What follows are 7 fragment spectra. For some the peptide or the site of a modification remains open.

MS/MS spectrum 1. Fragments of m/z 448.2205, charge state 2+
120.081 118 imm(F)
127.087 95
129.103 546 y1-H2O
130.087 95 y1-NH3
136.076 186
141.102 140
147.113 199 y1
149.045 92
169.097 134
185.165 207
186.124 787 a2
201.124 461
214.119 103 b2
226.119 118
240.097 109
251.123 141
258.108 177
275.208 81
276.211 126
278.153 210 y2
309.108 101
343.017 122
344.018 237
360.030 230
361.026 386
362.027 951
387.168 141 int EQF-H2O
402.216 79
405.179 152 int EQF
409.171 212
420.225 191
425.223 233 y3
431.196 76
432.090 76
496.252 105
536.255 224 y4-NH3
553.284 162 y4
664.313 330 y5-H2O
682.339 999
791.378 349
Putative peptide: NVEQFMK
Confidence: high, 90%
Modified residues: none

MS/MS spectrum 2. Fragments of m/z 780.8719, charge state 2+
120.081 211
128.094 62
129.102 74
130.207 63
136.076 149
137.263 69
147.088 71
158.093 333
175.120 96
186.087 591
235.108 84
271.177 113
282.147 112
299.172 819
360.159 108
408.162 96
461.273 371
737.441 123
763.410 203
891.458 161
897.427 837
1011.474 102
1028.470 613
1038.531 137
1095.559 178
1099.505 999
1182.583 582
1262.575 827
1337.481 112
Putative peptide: unassigned

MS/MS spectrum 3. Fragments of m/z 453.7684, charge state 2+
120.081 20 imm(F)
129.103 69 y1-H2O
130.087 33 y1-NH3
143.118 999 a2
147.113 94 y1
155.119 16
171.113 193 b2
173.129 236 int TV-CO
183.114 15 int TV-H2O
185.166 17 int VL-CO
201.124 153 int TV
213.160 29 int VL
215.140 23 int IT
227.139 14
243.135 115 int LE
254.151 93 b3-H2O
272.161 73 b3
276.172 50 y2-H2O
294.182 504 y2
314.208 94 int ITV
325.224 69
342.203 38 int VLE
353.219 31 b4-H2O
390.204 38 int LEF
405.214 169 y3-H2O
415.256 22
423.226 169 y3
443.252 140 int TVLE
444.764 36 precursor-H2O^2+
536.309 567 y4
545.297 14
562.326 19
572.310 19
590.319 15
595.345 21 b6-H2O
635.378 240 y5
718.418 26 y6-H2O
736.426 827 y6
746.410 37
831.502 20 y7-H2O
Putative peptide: GITVLEFK
Confidence: very high, 98%
Modified residues: none

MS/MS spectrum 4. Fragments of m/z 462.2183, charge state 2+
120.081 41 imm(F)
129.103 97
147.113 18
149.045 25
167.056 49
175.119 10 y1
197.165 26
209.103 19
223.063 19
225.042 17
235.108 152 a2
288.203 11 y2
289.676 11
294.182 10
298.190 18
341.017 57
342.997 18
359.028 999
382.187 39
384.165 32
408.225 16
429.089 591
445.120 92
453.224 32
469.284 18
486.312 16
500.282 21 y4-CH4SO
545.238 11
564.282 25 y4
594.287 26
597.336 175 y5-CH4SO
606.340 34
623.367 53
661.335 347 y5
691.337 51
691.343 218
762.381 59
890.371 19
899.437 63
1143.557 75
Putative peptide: DFPM(+15.99)ELR
Confidence: moderate, 70%

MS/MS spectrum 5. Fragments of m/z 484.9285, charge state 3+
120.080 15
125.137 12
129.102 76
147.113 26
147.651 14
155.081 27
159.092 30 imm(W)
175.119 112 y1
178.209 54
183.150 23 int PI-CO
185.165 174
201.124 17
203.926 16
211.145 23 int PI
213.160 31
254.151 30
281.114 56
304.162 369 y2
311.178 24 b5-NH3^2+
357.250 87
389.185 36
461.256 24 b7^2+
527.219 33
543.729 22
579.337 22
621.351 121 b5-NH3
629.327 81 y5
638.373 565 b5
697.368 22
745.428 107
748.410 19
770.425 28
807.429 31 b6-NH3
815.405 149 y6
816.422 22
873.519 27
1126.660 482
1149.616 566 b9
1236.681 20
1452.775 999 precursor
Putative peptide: RIRPDWPIDER
Confidence: high, 90%
Modified residues: none

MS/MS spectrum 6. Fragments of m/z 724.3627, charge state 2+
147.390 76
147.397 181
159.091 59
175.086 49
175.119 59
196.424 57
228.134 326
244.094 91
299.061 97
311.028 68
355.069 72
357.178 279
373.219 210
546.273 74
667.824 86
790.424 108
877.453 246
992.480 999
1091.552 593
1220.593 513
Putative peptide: unidentified

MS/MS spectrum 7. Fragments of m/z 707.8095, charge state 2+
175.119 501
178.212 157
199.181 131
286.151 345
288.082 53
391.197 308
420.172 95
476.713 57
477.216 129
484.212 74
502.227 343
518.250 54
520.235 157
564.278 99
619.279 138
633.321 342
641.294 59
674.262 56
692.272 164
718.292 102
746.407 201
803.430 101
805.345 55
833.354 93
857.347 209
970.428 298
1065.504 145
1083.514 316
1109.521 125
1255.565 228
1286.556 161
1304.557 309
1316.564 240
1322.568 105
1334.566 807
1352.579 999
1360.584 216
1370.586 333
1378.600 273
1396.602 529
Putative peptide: unidentified

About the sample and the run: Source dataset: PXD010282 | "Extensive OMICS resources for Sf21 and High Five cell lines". The study covers Spodoptera frugiperda and Trichoplusia ni. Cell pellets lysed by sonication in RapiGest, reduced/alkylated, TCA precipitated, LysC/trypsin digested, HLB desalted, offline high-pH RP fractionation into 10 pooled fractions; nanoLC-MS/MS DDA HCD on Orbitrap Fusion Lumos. Digestion: trypsin. These are deconvoluted peaks, so an ion of higher charge, the precursor included, can appear at its 1+ m/z.